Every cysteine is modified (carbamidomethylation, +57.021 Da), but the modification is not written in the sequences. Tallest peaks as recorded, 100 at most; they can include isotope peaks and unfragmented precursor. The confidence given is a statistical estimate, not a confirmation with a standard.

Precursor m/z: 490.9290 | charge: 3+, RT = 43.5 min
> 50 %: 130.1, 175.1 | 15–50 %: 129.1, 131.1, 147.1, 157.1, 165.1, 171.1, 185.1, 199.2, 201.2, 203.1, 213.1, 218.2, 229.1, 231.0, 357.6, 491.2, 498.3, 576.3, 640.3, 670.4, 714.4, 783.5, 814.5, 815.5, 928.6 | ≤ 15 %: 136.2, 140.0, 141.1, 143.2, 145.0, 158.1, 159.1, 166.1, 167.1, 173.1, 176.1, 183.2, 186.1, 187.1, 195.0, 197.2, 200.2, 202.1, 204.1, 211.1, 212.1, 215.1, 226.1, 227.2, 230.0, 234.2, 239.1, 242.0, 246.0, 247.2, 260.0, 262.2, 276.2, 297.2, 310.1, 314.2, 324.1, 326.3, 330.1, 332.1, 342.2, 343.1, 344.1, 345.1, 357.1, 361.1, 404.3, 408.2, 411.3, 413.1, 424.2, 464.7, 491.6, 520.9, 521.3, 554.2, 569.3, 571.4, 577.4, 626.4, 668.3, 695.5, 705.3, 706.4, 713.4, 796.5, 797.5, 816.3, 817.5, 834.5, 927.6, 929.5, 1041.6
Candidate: TTEVLLTHGDSVAK
How sure: very strong
Precursor mass error: -5.0 ppm
Share of listed intensity explained: 39%
Bonds covered: 10 of 13
Source protein: GMP synthase (glutamine-hydrolyzing) (AB1Y20_015464, A0AB34K0I9)
Precursor neutral mass: 1469.765 Da
Order taken from the database: G9-D10, S11-V12
What each peak is:
y1-H2O: 129.1
y1-NH3: 130.1
y1: 147.1
a2: 175.1
b2-H2O: 185.1
y2-NH3: 201.2
b2: 203.1
y2: 218.2
b3-H2O: 314.2
b3: 332.1
y7++: 357.1
y4: 404.3
y9++: 464.7
y10++: 520.9
y6: 576.3
y6 iso1: 577.4
y7: 713.4
y8-H2O: 796.5
y8: 814.5
y9: 927.6

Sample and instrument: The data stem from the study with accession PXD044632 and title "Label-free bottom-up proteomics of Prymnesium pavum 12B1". Sample organism: Prymnesium parvum. Sample details: strain: 12B1; material: lyophilized cell pellet; extract: tryptic peptides (urea/SDS lysate). The proteins had been digested by trypsin. How were the spectra acquired? On Orbitrap Fusion, using HCD. Low-resolution MS/MS; allow 0.5 m/z on fragment masses.